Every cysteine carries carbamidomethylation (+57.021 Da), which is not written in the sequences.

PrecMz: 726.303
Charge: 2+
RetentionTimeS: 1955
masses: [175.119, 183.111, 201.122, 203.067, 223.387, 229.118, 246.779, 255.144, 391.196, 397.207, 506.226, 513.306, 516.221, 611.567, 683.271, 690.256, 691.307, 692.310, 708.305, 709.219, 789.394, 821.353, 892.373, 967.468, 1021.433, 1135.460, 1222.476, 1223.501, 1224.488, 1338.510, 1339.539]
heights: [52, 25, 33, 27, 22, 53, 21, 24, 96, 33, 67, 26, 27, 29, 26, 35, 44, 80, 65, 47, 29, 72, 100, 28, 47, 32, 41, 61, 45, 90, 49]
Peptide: IDSDEAEWN[+0.9840]SER
Estimated confidence: 0.99
Modifications: deamidation on N9
Molecular formula: C59H86N16O27
Monoisotopic mass: 1450.5848 Da
Backbone bonds with an ion: 9 of 11
Observed mass: 1450.591 Da
Assigned peaks: y1 at 175.119 | a2 at 201.122 | internal DS at 203.067 | b2 at 229.118 | y3 at 391.196 | y4 at 506.226 | y5 at 692.310 | y6 at 821.353 | y7 at 892.373 | y8 at 1021.433 | y10 at 1223.501 | y11 at 1338.510

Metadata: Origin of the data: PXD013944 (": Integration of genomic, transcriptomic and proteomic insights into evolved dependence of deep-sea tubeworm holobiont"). Trophosome proteins extracted, separated by SDS-PAGE, in-gel trypsin digested; LC-MS/MS on LTQ Orbitrap; Mascot search against host and symbiont databases, emPAI quantitation. Experimental condition: organism: Paraescarpia echinospica with endosymbiont; material: trophosome; setting: deep-sea cold seep. Proteins were subjected to digestion with trypsin. The mass spectrometer was LTQ Orbitrap.